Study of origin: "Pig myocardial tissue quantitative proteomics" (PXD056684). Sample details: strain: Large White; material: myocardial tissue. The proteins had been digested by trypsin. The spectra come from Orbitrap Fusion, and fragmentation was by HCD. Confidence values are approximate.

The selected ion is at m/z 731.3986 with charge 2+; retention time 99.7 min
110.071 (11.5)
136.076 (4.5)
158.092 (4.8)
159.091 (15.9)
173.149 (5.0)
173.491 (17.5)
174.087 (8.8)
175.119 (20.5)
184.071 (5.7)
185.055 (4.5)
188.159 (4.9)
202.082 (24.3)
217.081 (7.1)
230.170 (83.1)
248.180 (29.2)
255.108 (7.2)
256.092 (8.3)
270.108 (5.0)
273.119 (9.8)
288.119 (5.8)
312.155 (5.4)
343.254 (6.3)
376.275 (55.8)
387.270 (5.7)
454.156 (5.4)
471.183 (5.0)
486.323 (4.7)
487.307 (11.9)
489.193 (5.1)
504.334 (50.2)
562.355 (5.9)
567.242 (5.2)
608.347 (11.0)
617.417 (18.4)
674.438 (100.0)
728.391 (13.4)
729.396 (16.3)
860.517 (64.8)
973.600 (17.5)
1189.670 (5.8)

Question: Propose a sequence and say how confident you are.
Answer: NSADTLWGIQK[+229.1629], probability 0.99

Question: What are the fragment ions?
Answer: 159.091 (Imm-W), 174.087 (a2), 184.071 (b2-H2O), 185.055 (b2-NH3), 202.082 (b2), 217.081 (internal DT), 230.170 (whole tag), 255.108 (b3-H2O), 256.092 (b3-NH3), 270.108 (internal ADT-H2O), 273.119 (b3), 288.119 (internal ADT), 376.275 (y1), 471.183 (b5-H2O), 486.323 (y2-H2O), 487.307 (y6^2), 489.193 (b5), 504.334 (y2), 617.417 (y3), 674.438 (y4), 860.517 (y5), 973.600 (y6), 1189.670 (y8)

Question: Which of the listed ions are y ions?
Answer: y1, y2, y3, y4, y5, y6 and y8.

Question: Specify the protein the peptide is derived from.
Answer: L-lactate dehydrogenase B chain (LDHB, P00336), residues 319 to 329 (not unique: other genes encoding it, 4).